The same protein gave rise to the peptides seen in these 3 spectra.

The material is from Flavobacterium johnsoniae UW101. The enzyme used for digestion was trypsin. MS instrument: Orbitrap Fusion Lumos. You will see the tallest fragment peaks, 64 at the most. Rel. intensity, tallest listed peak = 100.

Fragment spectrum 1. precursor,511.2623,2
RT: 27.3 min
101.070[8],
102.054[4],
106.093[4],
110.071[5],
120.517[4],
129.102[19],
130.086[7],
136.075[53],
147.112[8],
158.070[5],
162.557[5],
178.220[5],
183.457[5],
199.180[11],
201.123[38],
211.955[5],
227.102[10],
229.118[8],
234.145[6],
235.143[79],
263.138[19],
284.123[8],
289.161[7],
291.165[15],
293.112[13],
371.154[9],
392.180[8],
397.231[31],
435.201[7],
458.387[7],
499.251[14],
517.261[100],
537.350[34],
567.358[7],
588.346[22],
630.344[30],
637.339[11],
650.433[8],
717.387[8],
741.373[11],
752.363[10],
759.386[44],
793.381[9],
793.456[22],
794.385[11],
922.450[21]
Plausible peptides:
1. VYEIPEGSK	very high
Peaks accounted for: {"102.054": "immonium E", "129.102": "y(1)-H2O", "130.086": "y(1)-NH3", "136.075": "immonium Y", "147.112": "y(1)", "227.102": "internal PE", "234.145": "y(2)", "235.143": "a(2)", "263.138": "b(2)", "284.123": "internal PEG", "291.165": "y(3)", "293.112": "internal YE", "371.154": "internal PEGS", "392.180": "b(3)", "499.251": "y(5)-H2O", "517.261": "y(5)", "630.344": "y(6)", "741.373": "y(7)-H2O", "759.386": "y(7)", "922.450": "y(8)"}
Probable second peptide in the scan: RLLPGIQDGYNRK, 3+, precursor 510.62. Ions: b(5) 537.350, y(5) 637.339, b(6) 650.433, y(6) 752.363

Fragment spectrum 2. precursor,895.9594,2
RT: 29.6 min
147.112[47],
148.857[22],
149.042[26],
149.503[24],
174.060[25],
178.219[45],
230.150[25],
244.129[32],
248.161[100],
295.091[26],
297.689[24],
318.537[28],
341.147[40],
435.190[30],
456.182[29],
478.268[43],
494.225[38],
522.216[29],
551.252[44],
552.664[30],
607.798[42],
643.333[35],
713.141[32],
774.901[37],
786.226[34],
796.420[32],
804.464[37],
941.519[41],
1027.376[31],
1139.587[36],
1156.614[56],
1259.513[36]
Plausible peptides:
1. DKDYINTHNLVMVTK	very high
Peaks accounted for: {"147.112": "y(1)", "230.150": "y(2)-H2O", "244.129": "b(2)", "248.161": "y(2)", "341.147": "b(3)-H2O", "478.268": "y(4)", "494.225": "b(8) 2+", "522.216": "b(4)", "551.252": "b(9) 2+", "607.798": "b(10) 2+", "804.464": "y(7)", "941.519": "y(8)", "1139.587": "y(10)-NH3", "1156.614": "y(10)"}

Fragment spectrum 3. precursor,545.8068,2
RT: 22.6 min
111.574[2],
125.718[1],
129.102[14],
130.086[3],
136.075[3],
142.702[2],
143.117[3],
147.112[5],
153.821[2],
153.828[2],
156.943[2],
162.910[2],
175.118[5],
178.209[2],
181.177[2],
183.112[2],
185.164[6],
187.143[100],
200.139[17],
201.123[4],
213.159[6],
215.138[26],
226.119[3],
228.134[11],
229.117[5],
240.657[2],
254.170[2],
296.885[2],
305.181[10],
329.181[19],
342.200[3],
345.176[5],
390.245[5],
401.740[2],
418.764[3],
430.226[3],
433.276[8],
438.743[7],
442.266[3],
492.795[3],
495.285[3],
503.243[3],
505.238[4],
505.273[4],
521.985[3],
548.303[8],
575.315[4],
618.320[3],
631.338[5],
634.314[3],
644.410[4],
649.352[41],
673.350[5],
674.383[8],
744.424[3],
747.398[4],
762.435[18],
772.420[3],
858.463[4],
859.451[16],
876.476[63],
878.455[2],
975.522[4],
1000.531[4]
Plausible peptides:
1. TLNITDKTGK	very high
Peaks accounted for: {"129.102": "y(1)-H2O", "130.086": "y(1)-NH3", "147.112": "y(1)", "187.143": "a(2)", "200.139": "internal LN-CO", "215.138": "b(2)", "228.134": "internal LN", "305.181": "y(3)", "329.181": "b(3)", "345.176": "internal TDK", "430.226": "y(8)-NH3 2+", "433.276": "y(4)", "438.743": "y(8) 2+", "442.266": "b(4)", "495.285": "y(9) 2+", "548.303": "y(5)", "631.338": "y(6)-H2O", "649.352": "y(6)", "744.424": "y(7)-H2O", "762.435": "y(7)", "858.463": "y(8)-H2O", "859.451": "y(8)-NH3", "876.476": "y(8)"}

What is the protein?
DNA gyrase subunit A (gyrA, A5FGR8).

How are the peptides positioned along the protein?
VYEIPEGSK (567-575), DKDYINTHNLVMVTK (605-619), TLNITDKTGK (752-761).

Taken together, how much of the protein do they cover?
34 of its 879 residues (4%).